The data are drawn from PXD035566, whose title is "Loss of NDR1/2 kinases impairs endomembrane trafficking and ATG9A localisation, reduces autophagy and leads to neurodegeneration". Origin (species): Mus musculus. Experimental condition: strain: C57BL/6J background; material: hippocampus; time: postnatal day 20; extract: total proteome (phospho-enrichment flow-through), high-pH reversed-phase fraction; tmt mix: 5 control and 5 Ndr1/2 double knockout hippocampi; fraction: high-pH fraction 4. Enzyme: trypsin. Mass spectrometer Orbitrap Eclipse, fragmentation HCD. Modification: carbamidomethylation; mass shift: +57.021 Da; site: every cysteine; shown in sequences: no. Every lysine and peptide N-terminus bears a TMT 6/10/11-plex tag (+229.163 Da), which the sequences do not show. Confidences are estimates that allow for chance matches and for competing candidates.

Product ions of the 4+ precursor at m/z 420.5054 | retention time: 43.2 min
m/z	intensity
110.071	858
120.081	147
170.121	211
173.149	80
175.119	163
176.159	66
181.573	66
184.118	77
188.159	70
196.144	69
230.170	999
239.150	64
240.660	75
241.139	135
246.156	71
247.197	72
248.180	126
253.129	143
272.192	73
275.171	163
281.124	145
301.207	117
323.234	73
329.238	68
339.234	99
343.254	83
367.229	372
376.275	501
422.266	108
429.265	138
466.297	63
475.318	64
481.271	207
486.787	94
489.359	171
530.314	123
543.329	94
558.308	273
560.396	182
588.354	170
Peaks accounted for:
110.071,H immonium
184.118,b1(2+)
230.170,tag ion
241.139,b2(2+)
246.156,y2(2+)
339.234,a1
367.229,b1
376.275,y1
422.266,y5(2+)
481.271,b2
486.787,y6(2+)
543.329,y7(2+)
588.354,y3
Plausible peptides:
1) HNLIEVRPDK	0.99
PTMs: only the fixed ones
Theoretical neutral mass: 1677.9932 Da
Bond coverage: 8 of 9
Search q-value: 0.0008
Species: Mus musculus
Residues whose order the peaks leave open: V6-R7